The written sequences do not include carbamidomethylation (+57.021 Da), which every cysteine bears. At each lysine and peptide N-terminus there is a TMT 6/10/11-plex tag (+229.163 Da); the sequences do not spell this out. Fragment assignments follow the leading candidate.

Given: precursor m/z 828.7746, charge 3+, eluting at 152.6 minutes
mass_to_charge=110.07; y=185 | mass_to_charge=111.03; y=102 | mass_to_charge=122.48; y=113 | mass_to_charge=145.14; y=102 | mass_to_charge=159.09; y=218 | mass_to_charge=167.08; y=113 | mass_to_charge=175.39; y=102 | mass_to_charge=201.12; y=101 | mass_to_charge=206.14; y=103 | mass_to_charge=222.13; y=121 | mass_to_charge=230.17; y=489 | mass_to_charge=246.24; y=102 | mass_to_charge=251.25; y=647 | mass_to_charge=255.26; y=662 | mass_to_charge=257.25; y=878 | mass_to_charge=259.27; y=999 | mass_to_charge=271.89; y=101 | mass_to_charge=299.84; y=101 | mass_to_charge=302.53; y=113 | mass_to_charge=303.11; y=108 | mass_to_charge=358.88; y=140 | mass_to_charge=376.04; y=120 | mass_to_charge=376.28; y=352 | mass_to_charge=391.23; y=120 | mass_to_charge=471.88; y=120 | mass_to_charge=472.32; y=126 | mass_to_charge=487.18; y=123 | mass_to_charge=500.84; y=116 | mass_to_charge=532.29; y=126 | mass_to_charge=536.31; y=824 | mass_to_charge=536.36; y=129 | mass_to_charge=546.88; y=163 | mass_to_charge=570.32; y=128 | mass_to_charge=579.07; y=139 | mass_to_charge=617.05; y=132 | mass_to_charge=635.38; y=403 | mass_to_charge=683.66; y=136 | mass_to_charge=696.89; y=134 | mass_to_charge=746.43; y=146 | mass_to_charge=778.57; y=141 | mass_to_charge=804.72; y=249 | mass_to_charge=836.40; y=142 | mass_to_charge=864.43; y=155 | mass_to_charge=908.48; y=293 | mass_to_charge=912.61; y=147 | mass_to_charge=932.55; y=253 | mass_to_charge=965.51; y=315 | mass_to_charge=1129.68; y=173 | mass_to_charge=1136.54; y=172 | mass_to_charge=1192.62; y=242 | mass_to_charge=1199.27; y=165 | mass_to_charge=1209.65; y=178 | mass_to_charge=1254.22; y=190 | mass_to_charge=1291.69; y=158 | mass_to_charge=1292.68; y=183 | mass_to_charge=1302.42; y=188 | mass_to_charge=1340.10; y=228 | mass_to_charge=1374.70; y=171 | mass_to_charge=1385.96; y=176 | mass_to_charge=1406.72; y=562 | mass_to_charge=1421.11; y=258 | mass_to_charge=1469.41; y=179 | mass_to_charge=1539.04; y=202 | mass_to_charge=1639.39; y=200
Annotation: 376.28 = y1; 536.31 = y2; 635.38 = y3; 908.48 = y5; 965.51 = y6; 1292.68 = y9; 932.55 = b4; 532.29 = b5²⁺; 1192.62 = b6; 1291.69 = b7; 1406.72 = b8; 159.09 = imm(W); 230.17 = cleaved tag
Candidate sequences:
1. KSEEMEVDIGSWVCK (firm)
Modified residues: only the fixed ones
Formula: C100[13C]12H181N22[15N]3O33S2
Calculated monoisotopic mass: 2483.3009 Da
Mass error: +0.4 ppm
Matched intensity: 31%
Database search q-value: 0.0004

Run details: The analysed material came from Mytilus galloprovincialis. Sample details: run type: fraction series; material: gills; mixed conditions: control, solvent control (acetone) and TDCPP 10 µg/L at 7 and 28 days; extract: high pH reversed-phase peptide fraction; fraction: fraction 5. Proteins were cut into peptides with trypsin. Instrument = LTQ Orbitrap Elite.